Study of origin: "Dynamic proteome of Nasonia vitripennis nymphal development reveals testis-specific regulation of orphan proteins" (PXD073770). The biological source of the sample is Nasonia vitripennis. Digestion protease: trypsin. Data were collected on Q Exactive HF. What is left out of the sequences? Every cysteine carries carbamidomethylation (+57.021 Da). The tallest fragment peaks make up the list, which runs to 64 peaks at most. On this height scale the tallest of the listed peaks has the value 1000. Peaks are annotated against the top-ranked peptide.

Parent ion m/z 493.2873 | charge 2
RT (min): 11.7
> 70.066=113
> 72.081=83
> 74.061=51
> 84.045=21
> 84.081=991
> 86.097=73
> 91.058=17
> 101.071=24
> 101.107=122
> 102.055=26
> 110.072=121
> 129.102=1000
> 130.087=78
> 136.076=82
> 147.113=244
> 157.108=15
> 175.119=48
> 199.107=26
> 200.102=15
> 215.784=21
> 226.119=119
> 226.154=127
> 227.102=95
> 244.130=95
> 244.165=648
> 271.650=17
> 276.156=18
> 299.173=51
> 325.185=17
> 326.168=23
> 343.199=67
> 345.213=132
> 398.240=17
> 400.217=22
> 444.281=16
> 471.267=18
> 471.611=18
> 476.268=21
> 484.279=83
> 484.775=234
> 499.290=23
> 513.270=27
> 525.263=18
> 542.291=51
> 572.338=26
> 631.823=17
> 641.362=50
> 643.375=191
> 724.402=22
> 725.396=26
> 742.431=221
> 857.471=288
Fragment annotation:
y1 +K	147.113
y2 +P	244.165
y3 +T	345.213
y4 +V	444.281
y5 +Q	572.338
y6 +A	643.375
y8 +DV	857.471
b2 +KD	244.130
b3 +V	343.199
b5 +AQ	542.291
b5(2+)	271.650
b6 +V	641.362
y1-H2O	129.102
y1-NH3	130.087
y2-H2O	226.154
b2-H2O	226.119
b2-NH3	227.102
b3-H2O	325.185
b3-NH3	326.168
b4-NH3(2+)	199.107
b5-NH3	525.263
b7-H2O	724.402
a1	101.107
p-H2O(2+)	484.279
p-NH3(2+)	484.775
internal-AQ	200.102
internal-VAQ	299.173
internal-VAQV	398.240
internal-AQVT	400.217
imm. P	70.066
imm. V	72.081
imm. T	74.061
imm. Q-NH3	84.045
imm. K-NH3	84.081
imm. Q	101.071
Top candidate: KDVAQVTPK - firm
Modified residues: none
Elemental formula: C43H76N12O14
Error: -0.4 ppm
Matched intensity: 87%
Backbone bonds with an ion: 8 of 8
Protein's organism: Nasonia vitripennis
Precursor neutral mass: 984.560 Da
Order taken from the database: none